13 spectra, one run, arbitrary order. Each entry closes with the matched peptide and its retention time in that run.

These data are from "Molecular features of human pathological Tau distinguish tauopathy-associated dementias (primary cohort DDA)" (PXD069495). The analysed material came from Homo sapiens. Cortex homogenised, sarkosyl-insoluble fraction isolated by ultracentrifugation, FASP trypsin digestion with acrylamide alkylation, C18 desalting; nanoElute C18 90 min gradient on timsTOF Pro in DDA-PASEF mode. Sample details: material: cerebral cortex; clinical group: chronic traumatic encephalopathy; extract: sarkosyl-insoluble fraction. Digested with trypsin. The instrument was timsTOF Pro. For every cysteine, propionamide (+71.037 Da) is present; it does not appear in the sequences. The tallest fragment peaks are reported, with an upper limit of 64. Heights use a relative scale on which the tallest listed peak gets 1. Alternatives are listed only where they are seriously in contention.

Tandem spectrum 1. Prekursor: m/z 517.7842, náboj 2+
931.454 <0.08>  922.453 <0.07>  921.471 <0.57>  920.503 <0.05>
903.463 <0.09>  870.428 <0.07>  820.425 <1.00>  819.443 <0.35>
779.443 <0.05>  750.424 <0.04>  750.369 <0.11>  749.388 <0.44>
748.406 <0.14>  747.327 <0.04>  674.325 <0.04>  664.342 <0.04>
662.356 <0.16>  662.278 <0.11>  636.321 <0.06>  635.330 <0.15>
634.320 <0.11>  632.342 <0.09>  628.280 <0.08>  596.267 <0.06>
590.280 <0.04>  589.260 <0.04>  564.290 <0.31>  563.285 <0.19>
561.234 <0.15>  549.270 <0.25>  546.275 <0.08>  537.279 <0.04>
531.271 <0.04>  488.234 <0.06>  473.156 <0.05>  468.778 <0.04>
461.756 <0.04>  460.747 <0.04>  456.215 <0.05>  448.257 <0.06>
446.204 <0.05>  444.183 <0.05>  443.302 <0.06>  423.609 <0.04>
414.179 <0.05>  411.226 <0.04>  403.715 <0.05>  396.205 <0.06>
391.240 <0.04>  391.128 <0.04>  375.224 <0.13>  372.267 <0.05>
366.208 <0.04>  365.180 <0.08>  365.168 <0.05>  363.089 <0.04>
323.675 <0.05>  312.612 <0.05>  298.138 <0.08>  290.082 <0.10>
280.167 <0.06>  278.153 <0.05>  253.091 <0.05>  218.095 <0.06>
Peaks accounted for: 375.224 y3 +DLK; 549.270 y4 +C; 662.356 y5 +L; 749.388 y6 +S; 820.425 y7 +A; 921.471 y8 +T; 903.463 y8-H2O; 446.204 int(ASLC)
Possible identities:
1. ITASLCDLK (99%)
Retention time: 42.6 min

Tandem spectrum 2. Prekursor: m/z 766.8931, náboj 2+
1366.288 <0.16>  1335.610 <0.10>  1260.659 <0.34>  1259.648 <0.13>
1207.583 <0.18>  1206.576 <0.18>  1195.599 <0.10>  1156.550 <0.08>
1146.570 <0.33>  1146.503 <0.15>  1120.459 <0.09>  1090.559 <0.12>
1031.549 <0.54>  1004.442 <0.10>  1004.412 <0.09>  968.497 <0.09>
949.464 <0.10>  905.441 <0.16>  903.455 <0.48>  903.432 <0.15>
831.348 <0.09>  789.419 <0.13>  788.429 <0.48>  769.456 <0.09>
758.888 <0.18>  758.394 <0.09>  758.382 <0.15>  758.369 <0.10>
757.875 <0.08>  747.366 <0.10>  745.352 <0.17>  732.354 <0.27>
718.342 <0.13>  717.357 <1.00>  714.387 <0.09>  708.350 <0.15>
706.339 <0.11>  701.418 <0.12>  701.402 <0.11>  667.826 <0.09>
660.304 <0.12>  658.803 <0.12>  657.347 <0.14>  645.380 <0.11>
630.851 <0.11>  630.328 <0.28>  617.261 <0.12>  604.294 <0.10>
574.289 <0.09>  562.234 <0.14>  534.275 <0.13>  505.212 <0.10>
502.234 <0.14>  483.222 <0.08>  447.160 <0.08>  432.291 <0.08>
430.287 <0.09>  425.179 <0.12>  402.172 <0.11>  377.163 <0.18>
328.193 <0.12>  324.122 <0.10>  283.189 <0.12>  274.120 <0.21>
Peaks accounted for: 701.402 y7; 788.429 y8 +S; 903.455 y9 +D; 1031.549 y10 +K; 1146.570 y11 +D; 1259.648 y12 +I; 717.357 y13^2 +C; 274.120 b2 +VC; 502.234 b4 +ID; 630.328 b5 +K; 745.352 b6 +D; 1004.442 b9 +SGD; 708.350 y13-H2O^2; 1156.550 b11-H2O; 757.875 parent-H2O^2; 758.382 parent-NH3^2; 758.888 parent-NH3^2 iso1
Possible identities:
1. VCIDKDSGDVAALR (99%)
Retention time: 36.9 min

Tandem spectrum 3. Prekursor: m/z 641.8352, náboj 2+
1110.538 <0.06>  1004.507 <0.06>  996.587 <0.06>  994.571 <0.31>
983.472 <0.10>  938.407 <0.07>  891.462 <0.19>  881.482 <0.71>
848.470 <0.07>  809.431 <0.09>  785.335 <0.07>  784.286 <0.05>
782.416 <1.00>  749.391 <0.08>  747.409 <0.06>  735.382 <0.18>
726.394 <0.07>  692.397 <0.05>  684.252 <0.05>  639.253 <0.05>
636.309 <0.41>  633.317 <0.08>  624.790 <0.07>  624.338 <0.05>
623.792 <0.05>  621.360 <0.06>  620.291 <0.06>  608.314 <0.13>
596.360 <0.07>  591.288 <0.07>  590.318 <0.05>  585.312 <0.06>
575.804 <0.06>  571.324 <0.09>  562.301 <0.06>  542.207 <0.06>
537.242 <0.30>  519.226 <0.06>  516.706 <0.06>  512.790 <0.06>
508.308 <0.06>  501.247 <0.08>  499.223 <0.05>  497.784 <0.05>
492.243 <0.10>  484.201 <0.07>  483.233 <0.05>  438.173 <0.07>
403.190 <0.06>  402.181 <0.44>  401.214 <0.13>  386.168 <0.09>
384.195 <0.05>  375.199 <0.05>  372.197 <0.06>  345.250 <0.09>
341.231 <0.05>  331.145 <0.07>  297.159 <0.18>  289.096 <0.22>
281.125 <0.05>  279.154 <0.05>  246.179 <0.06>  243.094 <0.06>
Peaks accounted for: 246.179 y2 +VK; 345.250 y3 +V; 596.360 y5 +NH; 782.416 y7 +GE; 881.482 y8 +V; 994.571 y9 +L; 497.784 y9^2; 289.096 b2 +NC; 402.181 b3 +L; 501.247 b4 +V; 938.407 b8; 575.804 y10-H2O^2; 483.233 b4-H2O; 633.317 parent-NH3^2; 438.173 int(GENH)
Possible identities:
1. NCLVGENHVVK (99%)
Retention time: 20.8 min

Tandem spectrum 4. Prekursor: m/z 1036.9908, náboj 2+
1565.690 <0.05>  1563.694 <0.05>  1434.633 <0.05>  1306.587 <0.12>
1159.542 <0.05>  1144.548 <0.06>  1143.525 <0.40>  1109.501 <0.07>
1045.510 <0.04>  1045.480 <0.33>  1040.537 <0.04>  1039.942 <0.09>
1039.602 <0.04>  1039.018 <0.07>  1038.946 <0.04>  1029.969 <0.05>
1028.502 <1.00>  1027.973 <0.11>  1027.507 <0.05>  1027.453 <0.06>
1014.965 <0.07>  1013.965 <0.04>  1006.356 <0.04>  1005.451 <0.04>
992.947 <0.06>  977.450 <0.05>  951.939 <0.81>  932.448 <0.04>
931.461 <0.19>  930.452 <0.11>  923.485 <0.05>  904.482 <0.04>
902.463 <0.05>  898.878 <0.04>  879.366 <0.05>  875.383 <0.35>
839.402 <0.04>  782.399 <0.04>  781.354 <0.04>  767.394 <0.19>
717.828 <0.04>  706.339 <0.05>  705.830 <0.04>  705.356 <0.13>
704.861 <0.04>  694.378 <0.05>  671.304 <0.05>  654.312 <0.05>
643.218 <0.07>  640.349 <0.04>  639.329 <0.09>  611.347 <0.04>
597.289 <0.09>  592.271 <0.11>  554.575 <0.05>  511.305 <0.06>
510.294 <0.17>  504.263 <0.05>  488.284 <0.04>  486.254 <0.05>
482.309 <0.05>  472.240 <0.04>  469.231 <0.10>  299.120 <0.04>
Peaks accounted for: 592.271 y6; 705.356 y7 +L; 931.461 y9 +PE; 1028.502 y10 +P; 1143.525 y11 +D; 1306.587 y12 +Y; 1434.633 y13 +Q; 717.828 y13^2; 1563.694 y14 +E; 951.939 y17^2 +PEL; 510.294 b5; 639.329 b6 +E; 767.394 b7 +Q; 930.452 b8 +Y; 1045.480 b9 +D; 1027.453 b9-H2O; 902.463 a8; 1027.973 parent-H2O^2; 469.231 int(PELE); 597.289 int(PELEQ)
Possible identities:
1. GIPELEQYDPPELADSSGR (99%)
Retention time: 71.8 min

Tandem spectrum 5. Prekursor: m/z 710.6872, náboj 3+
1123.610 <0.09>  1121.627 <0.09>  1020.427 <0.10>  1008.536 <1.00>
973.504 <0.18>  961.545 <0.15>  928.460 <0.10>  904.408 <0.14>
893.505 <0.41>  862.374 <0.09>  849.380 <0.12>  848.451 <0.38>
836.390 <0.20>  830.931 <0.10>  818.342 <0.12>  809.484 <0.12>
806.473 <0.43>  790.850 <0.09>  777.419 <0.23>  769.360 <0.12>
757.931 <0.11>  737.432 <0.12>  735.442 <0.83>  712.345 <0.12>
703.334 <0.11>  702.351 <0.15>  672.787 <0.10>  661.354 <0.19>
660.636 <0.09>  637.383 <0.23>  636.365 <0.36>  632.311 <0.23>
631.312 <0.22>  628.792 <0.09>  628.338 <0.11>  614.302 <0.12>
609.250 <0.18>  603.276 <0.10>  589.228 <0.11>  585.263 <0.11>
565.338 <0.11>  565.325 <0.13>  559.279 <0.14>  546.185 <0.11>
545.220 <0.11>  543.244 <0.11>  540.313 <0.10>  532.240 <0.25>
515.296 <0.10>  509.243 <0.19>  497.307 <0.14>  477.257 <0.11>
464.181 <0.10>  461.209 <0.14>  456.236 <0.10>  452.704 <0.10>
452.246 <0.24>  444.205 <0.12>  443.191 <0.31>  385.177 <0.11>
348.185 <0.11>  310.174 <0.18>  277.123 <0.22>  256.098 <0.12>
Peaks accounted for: 310.174 y2 +YK; 452.246 y4 +AA; 565.338 y5 +L; 636.365 y6 +A; 735.442 y7 +V; 806.473 y8 +A; 893.505 y9 +S; 1008.536 y10 +D; 1121.627 y11 +L; 277.123 b2 +FE; 532.240 b5-H2O; 631.312 b6-H2O; 702.351 b7-H2O; 348.185 a3
Possible identities:
1. FEVSSVADCLDSAVALAAYK (99%)
Retention time: 95.0 min

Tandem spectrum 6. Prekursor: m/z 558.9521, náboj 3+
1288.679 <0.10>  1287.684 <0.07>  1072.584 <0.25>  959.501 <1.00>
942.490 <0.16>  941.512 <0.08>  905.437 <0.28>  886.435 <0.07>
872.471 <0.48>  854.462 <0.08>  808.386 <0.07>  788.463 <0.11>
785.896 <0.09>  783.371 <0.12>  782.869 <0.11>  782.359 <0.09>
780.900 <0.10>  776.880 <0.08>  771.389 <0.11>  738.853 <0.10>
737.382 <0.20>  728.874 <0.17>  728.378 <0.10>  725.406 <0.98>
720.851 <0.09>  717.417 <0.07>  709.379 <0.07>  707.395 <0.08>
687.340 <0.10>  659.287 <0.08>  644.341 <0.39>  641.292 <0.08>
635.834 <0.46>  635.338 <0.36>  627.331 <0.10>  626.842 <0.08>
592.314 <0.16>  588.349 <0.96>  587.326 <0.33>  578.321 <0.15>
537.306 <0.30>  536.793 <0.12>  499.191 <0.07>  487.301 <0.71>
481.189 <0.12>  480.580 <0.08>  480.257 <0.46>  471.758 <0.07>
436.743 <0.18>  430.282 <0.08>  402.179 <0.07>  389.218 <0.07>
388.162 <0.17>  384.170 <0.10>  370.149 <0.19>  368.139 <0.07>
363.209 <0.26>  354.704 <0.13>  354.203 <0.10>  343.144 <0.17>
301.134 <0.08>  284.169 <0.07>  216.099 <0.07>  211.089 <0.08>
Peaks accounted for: 430.282 y4; 487.301 y5 +G; 588.349 y6 +T; 725.406 y7 +H; 363.209 y7^2; 872.471 y8 +F; 436.743 y8^2; 959.501 y9 +S; 480.257 y9^2; 1072.584 y10 +I; 536.793 y10^2; 587.326 y11^2 +T; 1287.684 y12 +N; 644.341 y12^2; 737.382 y13^2 +W; 780.900 y14^2 +S; 388.162 b3 +NSW; 707.395 y7-H2O; 354.203 y7-H2O^2; 854.462 y8-H2O; 941.512 y9-H2O; 942.490 y9-NH3; 578.321 y11-H2O^2; 635.338 y12-H2O^2; 635.834 y12-NH3^2; 728.378 y13-H2O^2; 728.874 y13-NH3^2; 370.149 b3-H2O; 216.099 int(NT); 384.170 int(WNT-H2O); 402.179 int(WNT); 1288.679 y12 iso1
Possible identities:
1. NSWNTISFHTGAALR (99%)
Retention time: 54.5 min

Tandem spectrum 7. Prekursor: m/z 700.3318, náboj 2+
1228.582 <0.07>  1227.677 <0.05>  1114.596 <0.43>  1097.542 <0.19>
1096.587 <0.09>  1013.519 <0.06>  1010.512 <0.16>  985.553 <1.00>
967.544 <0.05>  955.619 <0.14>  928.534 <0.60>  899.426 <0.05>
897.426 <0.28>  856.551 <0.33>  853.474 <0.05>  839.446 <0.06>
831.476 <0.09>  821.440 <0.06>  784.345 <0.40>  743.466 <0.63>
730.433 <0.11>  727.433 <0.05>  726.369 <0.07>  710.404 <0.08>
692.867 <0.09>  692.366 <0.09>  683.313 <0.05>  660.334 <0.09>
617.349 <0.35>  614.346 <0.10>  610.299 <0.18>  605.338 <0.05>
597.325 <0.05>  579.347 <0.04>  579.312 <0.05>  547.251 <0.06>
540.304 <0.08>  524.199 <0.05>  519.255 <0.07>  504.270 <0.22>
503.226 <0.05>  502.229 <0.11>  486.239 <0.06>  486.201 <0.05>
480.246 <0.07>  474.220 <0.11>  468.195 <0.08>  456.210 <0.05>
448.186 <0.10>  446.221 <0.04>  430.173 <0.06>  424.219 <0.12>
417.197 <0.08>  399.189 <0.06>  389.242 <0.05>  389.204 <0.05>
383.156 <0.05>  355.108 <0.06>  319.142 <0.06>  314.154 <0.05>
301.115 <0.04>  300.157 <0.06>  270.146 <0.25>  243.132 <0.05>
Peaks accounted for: 424.219 y3 +YNK; 610.299 y4 +W; 784.345 y5 +C; 897.426 y6 +I; 1010.512 y7 +L; 1097.542 y8 +S; 1228.582 y9 +M; 503.226 b5; 486.201 b5-NH3
Possible identities:
1. GNMSLICWYNK (99%)
Retention time: 65.3 min

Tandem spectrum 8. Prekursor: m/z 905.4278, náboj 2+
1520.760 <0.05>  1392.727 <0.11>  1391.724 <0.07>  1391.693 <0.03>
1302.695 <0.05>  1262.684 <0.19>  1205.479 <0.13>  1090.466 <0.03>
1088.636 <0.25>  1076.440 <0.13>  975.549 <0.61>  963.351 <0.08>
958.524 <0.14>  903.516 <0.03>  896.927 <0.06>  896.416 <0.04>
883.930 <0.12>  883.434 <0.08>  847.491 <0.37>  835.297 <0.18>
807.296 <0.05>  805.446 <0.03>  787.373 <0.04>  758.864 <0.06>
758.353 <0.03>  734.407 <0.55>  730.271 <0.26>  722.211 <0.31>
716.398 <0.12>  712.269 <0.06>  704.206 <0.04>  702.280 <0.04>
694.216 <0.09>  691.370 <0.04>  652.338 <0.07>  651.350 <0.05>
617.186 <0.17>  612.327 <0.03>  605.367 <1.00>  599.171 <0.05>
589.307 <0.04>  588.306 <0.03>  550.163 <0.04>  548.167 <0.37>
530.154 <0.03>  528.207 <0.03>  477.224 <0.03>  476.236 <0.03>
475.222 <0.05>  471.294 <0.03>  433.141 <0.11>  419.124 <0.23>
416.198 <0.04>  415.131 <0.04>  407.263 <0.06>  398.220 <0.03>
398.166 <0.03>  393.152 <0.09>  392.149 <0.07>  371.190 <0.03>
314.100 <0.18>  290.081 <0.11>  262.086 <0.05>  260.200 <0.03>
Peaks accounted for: 260.200 y2 +IK; 407.263 y3 +F; 605.367 y5 +PT; 734.407 y6 +E; 847.491 y7 +L; 975.549 y8 +Q; 1088.636 y9 +I; 1262.684 y10 +C; 1391.724 y11 +E; 1520.760 y12 +E; 290.081 b2 +DC; 419.124 b3 +E; 548.167 b4 +E; 722.211 b5 +C; 835.297 b6 +I; 963.351 b7 +Q; 1076.440 b8 +L; 1205.479 b9 +E; 716.398 y6-H2O; 958.524 y8-NH3; 530.154 b4-H2O; 704.206 b5-H2O; 262.086 a2; 694.216 a5; 807.296 a6; 896.416 parent-H2O^2; 371.190 int(QLE); 415.131 int(CEE-H2O); 416.198 int(CIQ); 433.141 int(CEE); 475.222 int(EPTF); 1392.727 y11 iso1
Possible identities:
1. DCEECIQLEPTFIK (99%)
Retention time: 73.7 min

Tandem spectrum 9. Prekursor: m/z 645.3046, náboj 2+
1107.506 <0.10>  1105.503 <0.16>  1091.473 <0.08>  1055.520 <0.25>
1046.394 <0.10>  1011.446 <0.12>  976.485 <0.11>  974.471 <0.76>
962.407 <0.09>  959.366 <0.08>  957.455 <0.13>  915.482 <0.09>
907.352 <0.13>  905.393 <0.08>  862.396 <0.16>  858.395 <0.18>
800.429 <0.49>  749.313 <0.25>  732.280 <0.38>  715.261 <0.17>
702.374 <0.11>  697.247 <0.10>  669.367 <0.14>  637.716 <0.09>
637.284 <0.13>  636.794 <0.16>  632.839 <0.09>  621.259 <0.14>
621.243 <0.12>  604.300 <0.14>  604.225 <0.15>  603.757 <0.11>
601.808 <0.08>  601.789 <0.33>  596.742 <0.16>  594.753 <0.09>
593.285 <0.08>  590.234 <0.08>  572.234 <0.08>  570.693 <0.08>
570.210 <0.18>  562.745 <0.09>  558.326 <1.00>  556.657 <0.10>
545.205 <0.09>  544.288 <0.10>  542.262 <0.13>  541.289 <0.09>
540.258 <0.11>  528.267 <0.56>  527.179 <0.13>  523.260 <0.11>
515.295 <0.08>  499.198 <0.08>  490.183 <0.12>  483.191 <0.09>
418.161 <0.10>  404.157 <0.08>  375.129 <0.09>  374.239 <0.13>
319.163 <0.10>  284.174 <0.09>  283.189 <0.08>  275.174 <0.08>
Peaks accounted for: 374.239 y3 +INK; 558.326 y5 +PS; 800.429 y7 +NQ; 974.471 y8 +C; 1105.503 y9 +M; 601.789 y10^2 +P; 490.183 b4; 604.225 b5 +N; 732.280 b6 +Q; 541.289 y5-NH3; 669.367 y6-NH3; 957.455 y8-NH3; 715.261 b6-NH3; 1011.446 b9-H2O; 636.794 parent-NH3^2
Possible identities:
1. SPMCNQPSINK (99%)
Retention time: 21.6 min

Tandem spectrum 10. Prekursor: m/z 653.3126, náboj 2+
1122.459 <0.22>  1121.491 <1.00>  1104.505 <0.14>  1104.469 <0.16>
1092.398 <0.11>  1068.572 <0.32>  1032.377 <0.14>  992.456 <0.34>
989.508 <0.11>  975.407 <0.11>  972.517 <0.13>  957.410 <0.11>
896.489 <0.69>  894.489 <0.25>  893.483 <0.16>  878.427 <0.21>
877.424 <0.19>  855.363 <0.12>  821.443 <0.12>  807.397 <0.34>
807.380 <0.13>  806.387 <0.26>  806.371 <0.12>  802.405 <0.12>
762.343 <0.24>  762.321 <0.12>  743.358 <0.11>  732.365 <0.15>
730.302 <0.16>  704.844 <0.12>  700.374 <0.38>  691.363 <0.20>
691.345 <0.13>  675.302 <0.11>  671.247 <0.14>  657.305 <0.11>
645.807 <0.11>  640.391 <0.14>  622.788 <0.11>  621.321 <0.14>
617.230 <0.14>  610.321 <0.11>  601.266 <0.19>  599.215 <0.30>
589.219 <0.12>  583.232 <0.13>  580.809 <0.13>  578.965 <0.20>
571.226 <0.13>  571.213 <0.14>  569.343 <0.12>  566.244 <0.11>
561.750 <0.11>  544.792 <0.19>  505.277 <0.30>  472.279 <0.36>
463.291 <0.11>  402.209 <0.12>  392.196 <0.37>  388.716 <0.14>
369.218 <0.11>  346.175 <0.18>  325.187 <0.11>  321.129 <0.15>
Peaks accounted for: 392.196 y3 +MNK; 505.277 y4 +I; 691.363 y5 +W; 806.387 y6 +D; 877.424 y7 +A; 992.456 y8 +D; 1121.491 y9 +E; 1104.469 y9-NH3; 878.427 y7 iso1
Possible identities:
1. AIEDADWIMNK (99%)
Retention time: 58.8 min

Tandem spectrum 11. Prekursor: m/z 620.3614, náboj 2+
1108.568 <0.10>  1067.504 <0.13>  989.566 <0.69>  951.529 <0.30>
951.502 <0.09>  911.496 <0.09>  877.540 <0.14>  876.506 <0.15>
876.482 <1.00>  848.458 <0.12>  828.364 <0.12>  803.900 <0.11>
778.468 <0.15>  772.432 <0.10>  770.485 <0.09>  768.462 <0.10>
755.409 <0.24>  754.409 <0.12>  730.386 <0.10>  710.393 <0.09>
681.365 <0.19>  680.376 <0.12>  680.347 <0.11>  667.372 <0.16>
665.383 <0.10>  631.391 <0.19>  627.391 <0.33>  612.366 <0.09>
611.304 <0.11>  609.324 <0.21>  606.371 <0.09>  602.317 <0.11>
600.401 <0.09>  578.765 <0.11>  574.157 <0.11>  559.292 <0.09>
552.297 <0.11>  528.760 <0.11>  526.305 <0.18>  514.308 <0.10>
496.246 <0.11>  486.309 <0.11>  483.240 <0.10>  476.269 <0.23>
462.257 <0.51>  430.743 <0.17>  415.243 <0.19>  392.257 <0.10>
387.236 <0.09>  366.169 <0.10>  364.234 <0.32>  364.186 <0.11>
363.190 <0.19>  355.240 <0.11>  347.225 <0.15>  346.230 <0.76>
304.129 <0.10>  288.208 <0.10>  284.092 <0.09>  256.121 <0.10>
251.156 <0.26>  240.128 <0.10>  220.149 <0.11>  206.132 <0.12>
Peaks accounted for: 363.190 y3 +SEK; 462.257 y4 +V; 609.324 y5 +F; 876.482 y8 +PVA; 989.566 y9 +I; 364.234 b3 +HLI; 631.391 b6 +PVA; 778.468 b7 +F; 877.540 b8 +V
Possible identities:
1. HLIPVAFVSEK (99%)
Retention time: 54.3 min

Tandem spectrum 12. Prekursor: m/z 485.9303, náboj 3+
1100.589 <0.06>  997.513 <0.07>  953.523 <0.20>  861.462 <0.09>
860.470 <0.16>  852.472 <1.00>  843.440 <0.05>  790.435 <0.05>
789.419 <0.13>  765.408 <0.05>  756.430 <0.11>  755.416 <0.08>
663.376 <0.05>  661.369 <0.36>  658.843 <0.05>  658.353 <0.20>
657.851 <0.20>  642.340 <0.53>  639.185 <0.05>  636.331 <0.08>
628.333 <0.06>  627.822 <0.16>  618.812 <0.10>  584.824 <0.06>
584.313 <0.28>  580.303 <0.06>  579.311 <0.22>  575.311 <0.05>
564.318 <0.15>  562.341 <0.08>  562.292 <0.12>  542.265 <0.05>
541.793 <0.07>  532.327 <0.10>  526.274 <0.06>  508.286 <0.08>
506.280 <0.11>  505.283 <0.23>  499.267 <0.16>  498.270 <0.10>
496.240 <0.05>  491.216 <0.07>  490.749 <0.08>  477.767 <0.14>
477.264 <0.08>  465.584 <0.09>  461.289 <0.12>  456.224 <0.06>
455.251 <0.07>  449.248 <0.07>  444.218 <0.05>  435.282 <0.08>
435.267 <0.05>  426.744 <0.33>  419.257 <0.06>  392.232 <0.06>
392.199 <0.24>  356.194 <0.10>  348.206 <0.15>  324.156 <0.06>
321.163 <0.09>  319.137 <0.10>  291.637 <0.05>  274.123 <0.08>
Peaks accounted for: 321.163 y2 +CK; 392.199 y3 +A; 505.283 y4 +I; 642.340 y5 +H; 755.416 y6 +L; 852.472 y7 +P; 426.744 y7^2; 953.523 y8 +T; 477.264 y8^2; 1100.589 y9 +F; 579.311 y10^2 +G; 636.331 y11^2 +N; 356.194 b4; 541.793 y9-H2O^2; 627.822 y11-NH3^2; 348.206 int(PLH); 449.248 int(TPLH); 461.289 int(PLHI); 532.327 int(PLHIA)
Possible identities:
1. ALNGFTPLHIACK (99%)
Retention time: 53.9 min

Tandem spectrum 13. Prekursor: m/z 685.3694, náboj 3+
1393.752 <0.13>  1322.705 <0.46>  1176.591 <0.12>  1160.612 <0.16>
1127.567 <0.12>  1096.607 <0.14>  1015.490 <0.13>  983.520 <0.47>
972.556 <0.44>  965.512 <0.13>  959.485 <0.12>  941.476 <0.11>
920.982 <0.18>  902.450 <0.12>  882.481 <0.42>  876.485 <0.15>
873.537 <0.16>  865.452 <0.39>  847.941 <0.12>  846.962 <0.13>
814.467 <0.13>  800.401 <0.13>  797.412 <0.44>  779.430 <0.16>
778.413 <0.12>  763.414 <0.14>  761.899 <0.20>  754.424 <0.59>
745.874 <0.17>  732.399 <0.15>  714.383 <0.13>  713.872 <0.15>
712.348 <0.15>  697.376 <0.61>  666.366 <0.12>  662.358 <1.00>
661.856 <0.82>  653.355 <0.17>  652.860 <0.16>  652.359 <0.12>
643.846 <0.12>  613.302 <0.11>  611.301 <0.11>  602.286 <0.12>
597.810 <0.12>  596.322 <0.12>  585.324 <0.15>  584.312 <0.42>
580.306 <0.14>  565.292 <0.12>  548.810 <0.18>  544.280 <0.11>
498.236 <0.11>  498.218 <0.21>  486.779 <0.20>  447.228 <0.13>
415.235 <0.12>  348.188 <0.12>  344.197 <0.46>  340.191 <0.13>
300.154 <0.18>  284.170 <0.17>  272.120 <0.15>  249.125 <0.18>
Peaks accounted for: 284.170 y2 +HK; 584.312 y5 +SNV; 754.424 y7 +GL; 882.481 y8 +Q; 983.520 y9 +T; 1096.607 y10 +L; 548.810 y10^2; 1322.705 y12 +PE; 661.856 y12^2; 1393.752 y13 +A; 697.376 y13^2; 761.899 y14^2 +E; 797.412 y15^2 +A; 846.962 y16^2 +V; 732.399 b7; 865.452 y8-NH3; 965.512 y9-H2O; 652.860 y12-H2O^2; 653.355 y12-NH3^2; 344.197 b3-H2O; 714.383 b7-H2O; 249.125 int(TF); 300.154 int(VAE); 662.358 y12^2 iso1
Possible identities:
1. LTFVAEAPELTQGLSNVHK (99%)
Retention time: 71.2 min